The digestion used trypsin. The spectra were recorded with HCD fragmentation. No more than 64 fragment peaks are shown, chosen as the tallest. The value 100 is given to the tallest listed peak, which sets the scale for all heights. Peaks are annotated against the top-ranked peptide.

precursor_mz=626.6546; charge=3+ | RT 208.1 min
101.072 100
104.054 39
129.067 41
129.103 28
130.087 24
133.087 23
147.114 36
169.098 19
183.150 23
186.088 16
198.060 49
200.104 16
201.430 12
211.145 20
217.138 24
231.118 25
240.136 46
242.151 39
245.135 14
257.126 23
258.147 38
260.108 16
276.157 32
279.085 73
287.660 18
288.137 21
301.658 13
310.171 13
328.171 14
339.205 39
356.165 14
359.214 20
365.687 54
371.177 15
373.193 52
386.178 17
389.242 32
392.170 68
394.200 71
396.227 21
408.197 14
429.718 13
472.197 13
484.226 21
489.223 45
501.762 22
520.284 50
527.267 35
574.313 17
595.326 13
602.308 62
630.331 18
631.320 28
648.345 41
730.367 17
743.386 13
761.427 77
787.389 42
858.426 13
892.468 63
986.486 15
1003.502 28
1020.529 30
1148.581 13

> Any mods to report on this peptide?
Yes, it bears oxidation on M1.

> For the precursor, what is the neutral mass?
Neutral mass = 3 × (m/z − 1.00728) = 1876.942 Da.

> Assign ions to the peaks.
y1 147.11, y2 276.16, y3 389.24, y4 520.28, y5 648.35, y6 761.43, y7 892.47, y8 1020.53, y10 1148.58, b2 279.09, b3 392.17, b4 489.22, b5 602.31, b6 730.37, b7 787.39, b8 858.43, b9 986.49, y1-H2O 129.10, y1-NH3 130.09, y2-H2O 258.15, y5-H2O 630.33, y5-NH3 631.32, y8-NH3 1003.50, y8-H2O²⁺ 501.76, b3-CH4SO 328.17, a5 574.31, internal GA 129.07, internal LP-CO 183.15, internal QG 186.09, internal AQ 200.10, internal LP 211.15, internal ML-CO 217.14, internal LQ 242.15, internal ML 245.14, internal QGA 257.13, internal QM 260.11, internal PLQ 339.21, internal QML 373.19, internal PLQG 396.23, internal PLQGAQ 595.33, imm. Q 101.07, imm. M 104.05

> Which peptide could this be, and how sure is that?
* M[Oxidation]MLPLQGAQMLQMLEK [0.90]
* MM[Oxidation]LPLQGAQMLQMLEK [0.10]
The doubt is over which residue is modified.

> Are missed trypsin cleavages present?
None.

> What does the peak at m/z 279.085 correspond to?
At m/z 279.085 the ion is b2, which denotes the first 2 residues (MM), charge 1+.